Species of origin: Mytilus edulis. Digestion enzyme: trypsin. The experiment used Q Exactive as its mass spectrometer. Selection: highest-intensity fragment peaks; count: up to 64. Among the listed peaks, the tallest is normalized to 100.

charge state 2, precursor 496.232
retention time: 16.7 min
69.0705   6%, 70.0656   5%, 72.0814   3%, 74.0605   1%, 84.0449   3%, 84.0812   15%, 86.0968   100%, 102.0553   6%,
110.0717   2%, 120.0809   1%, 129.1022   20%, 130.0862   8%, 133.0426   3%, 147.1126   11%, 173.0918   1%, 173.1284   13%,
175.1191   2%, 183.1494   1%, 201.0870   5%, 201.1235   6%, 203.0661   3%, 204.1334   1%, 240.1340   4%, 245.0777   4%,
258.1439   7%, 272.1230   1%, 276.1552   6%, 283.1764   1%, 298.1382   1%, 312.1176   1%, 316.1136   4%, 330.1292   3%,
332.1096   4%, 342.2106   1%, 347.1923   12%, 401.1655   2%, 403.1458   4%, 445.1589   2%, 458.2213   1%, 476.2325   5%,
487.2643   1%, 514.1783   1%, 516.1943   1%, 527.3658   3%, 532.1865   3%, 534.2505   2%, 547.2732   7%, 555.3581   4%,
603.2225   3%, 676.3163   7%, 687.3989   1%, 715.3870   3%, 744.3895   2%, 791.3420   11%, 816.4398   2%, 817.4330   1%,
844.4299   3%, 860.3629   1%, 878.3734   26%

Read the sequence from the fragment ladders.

With a charge of 2+, the precursor at m/z 496.232 amounts to 990.449 Da as a neutral molecule.

Beginning at water plus a proton (19.018), read the y ions from the C-terminus:
y1 147.1126: +128.0948 = K
y2 276.1552: +129.0426 = E
y3 347.1923: +71.0371 = A
y4 476.2325: +129.0402 = E
y5 547.2732: +71.0407 = A
y6 676.3163: +129.0431 = E
y7 791.3420: +115.0257 = D
y8 878.3734: +87.0314 = S
What remains between the final y ion and the whole peptide (MH+)? 113.08 = L/I

matched_peptide = ISDEAEAEK; calculated_mass = 990.451 Da. Telling L from I takes more than these masses.

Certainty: almost certain, 99%
Fragment matches: 84.0449 E-H2O immonium, 84.0812 K-NH3 immonium, 86.0968 L/I immonium, 102.0553 E immonium, 129.1022 y1-H2O, 130.0862 y1-NH3, 147.1126 y1, 173.0918 int. EA-CO, 173.1284 a2, 201.0870 int. EA, 201.1235 b2, 203.0661 int. SD, 245.0777 int. DE, 258.1439 y2-H2O, 272.1230 int. AEA, 276.1552 y2, 298.1382 b3-H2O, 312.1176 int. EAE-H2O, 316.1136 int. DEA, 330.1292 int. EAE, 332.1096 int. SDE, 347.1923 y3, 401.1655 int. EAEA, 403.1458 int. SDEA, 445.1589 int. DEAE, 458.2213 y4-H2O, 476.2325 y4, 547.2732 y5, 676.3163 y6, 791.3420 y7, 860.3629 y8-H2O, 878.3734 y8